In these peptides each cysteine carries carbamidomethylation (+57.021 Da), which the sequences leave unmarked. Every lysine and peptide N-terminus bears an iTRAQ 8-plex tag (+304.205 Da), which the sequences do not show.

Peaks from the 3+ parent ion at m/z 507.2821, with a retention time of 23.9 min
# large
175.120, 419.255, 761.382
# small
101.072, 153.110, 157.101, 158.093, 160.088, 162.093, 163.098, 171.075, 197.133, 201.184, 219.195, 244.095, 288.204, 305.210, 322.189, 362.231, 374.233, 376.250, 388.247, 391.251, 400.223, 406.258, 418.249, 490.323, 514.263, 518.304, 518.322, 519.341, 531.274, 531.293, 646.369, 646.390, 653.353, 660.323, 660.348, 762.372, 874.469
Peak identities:
immonium Q: 101.072
y1-17: 158.093
y1: 175.120
internal-EN: 244.095
y2: 288.204
y3-17: 400.223
b1: 419.255
a2: 490.323
y4-17: 514.263
b2: 518.322
y4: 531.293
b3: 646.390
y5: 660.323
y6: 761.382
y7: 874.469
Best hit: NVQLTENEIR (prob. 99%)
Precursor mass error: -4.2 ppm; Explained intensity: 62%; Cleavages seen: 8 of 9; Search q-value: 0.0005; Organism: Felis catus

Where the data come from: The origin of the sample is Felis catus. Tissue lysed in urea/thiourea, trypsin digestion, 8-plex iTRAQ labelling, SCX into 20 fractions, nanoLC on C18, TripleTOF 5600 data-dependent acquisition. Conditions of this sample: time: 7 days post-infection. Peptides were produced with trypsin as the protease. Instrument = TripleTOF 5600.